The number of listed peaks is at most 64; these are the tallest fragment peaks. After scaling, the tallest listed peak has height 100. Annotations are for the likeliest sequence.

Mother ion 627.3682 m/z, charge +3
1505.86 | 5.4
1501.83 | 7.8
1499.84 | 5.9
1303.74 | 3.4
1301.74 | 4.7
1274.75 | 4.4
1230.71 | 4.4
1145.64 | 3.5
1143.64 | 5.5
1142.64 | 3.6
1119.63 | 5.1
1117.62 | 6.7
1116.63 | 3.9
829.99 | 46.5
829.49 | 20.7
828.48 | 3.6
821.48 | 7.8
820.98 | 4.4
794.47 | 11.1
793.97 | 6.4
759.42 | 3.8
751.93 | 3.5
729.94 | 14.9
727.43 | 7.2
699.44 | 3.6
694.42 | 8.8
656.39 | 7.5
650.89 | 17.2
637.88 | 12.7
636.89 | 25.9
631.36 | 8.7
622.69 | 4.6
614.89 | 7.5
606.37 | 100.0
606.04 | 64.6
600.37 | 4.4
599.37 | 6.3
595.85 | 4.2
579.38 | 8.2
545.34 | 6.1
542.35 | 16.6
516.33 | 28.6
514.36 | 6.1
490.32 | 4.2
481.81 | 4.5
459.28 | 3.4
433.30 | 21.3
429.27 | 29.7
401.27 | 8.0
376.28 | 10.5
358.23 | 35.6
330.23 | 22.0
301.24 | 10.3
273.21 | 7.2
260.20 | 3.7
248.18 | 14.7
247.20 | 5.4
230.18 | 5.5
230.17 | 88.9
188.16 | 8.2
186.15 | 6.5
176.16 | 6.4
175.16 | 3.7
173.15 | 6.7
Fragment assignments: y1 376.28 | y2 433.30 | b1 358.23 | b2 429.27 | b3 542.35 | b4 599.37 | b5 656.39 | b6 727.43 | b7 828.48 | b9(2+) 650.89 | y3-CH4SO 516.33 | y4-CH4SO 631.36 | y9-CH4SO 1274.75 | a1 330.23 | a2 401.27 | a3 514.36 | a6 699.44 | p-CH4SO(3+) 606.04 | tag ion 230.17 | p-CH4SO(3+)+i 606.37
Sequence: [+229.1629]-QALGGATK[+229.1629]DM[+15.9949]GK[+229.1629] - confident
Modified residues: a TMT 6/10/11-plex tag on the N-terminus, a TMT 6/10/11-plex tag on K8, oxidation on M10 and a TMT 6/10/11-plex tag on K12 | Calculated mass: 1879.0806 Da | Cleavages seen: 10 of 11 | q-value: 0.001 | Residues whose order the peaks leave open: K8-D9

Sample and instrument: The sample under study is from Rattus norvegicus. Proteolysis: trypsin. The instrument was Orbitrap Fusion, and the fragmentation method was HCD.